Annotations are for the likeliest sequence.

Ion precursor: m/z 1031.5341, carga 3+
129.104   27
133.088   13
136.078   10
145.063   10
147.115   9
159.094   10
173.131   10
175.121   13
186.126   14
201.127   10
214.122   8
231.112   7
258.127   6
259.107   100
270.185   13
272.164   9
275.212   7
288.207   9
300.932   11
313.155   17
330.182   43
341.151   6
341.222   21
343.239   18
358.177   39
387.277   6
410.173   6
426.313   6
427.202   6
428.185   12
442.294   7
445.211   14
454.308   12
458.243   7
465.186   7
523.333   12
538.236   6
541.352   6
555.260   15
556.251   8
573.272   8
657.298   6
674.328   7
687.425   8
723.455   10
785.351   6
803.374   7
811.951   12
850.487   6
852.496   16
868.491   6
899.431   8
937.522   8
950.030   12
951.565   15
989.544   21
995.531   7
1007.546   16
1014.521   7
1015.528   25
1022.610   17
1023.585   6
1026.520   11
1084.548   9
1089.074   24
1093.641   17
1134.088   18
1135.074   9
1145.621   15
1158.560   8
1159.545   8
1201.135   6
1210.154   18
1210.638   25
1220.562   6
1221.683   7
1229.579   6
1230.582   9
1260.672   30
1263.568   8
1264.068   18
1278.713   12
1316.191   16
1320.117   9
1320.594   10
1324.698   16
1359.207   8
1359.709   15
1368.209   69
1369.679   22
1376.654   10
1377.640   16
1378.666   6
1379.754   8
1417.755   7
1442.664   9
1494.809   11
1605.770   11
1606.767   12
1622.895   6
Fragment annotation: 259.107 -> b3 | 1368.209 -> y25++ | 330.182 -> a4 | 358.177 -> b4 | 1260.672 -> y23++ | 129.104 -> y1-H2O | 1089.074 -> y20++ | 1210.154 -> y22++ | 1022.610 -> y9 | 1093.641 -> y10 | 1324.698 -> y24++ | 1007.546 -> y19++ | 852.496 -> y7 | 1316.191 -> y24-NH3++ | 1145.621 -> y21++ | 1359.709 -> y25-NH3++ | 555.260 -> b6-H2O | 951.565 -> y8 | 186.126 -> internal NV-CO | 445.211 -> b5 | 811.951 -> y16++ | 1278.713 -> y13 | 428.185 -> b5-NH3 | 950.030 -> y18++ | 523.333 -> y4 | 1494.809 -> y15 | 136.078 -> immonium Y | 145.063 -> b2 | 723.455 -> y6 | 201.127 -> internal SL | 173.131 -> internal SL-CO | 147.115 -> y1 | 556.251 -> b6-NH3 | 899.431 -> b9-NH3 | 214.122 -> internal NV | 1359.207 -> y25-H2O++ | 573.272 -> b6 | 275.212 -> y2 | 231.112 -> a3 | 674.328 -> b7 | 803.374 -> b8 | 1417.755 -> y26++ | 868.491 -> y17++ | 1622.895 -> y16 | 657.298 -> b7-NH3 | 427.202 -> b5-H2O | 341.151 -> b4-NH3 | 785.351 -> b8-H2O | 1201.135 -> y22-H2O++
Match: SGNVSQTELYDYLKDTGGAAAVESLTFKK
Estimated confidence: 99%
PTMs: none | From protein: peptidylprolyl isomerase (BTBSAS_90081, A0A1D2KYS8) | Species: Brochothrix thermosphacta | Measured neutral mass: 3091.580 Da

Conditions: Experimental condition: material: bacterial cells; medium: meat simulation medium; time: exponential growth phase. Proteins were subjected to digestion with trypsin. The mass spectrometer used was Q Exactive HF-X, with HCD as the fragmentation method.